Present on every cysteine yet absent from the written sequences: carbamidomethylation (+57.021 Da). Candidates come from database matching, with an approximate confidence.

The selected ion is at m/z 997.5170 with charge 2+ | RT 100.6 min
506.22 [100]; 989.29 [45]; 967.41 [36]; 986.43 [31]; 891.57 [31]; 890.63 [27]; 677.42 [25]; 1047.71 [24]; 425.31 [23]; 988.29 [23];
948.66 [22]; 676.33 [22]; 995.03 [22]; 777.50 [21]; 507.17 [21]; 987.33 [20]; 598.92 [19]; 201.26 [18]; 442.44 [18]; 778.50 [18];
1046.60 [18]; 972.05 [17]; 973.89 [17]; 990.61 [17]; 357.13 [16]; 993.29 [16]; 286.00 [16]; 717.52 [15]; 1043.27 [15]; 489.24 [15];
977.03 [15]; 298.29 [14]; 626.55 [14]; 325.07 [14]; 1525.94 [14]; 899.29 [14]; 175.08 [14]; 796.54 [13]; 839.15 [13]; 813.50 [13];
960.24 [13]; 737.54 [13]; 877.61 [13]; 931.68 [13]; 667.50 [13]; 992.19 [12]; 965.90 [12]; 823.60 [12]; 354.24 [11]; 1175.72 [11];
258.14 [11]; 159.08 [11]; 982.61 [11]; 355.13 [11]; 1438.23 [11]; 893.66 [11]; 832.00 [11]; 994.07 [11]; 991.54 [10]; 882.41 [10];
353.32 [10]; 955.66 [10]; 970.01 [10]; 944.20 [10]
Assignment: VGEALSDFEGVLTGLPAYR - confident
Mods: none
Formula: C90H140N22O29
Monoisotopic mass: 1993.0157 Da
Order not shown by the fragments: V1-E3, L5-F8, G10-V11, G14-L15, P16-Y18
Peaks accounted for:
y1	175.08
y4	506.22
y6	676.33
y7	777.50
y8	890.63
y10	1046.60
y11	1175.72
b3	286.00
b4	357.13
y4-17	489.24
a3	258.14
y4 13C	507.17

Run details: The sample was obtained from Methylorubrum extorquens PA1. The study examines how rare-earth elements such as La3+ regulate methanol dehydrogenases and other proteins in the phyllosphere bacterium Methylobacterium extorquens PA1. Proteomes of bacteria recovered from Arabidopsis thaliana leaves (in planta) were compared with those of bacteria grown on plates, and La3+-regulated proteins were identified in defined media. Conditions of this sample: strain: PA1; material: bacterial cells; setting: in planta (Arabidopsis thaliana phyllosphere). Protease used: trypsin. Instrument: Orbitrap Fusion (fragmentation by HCD). MS2 resolution: low (0.5 m/z tolerance).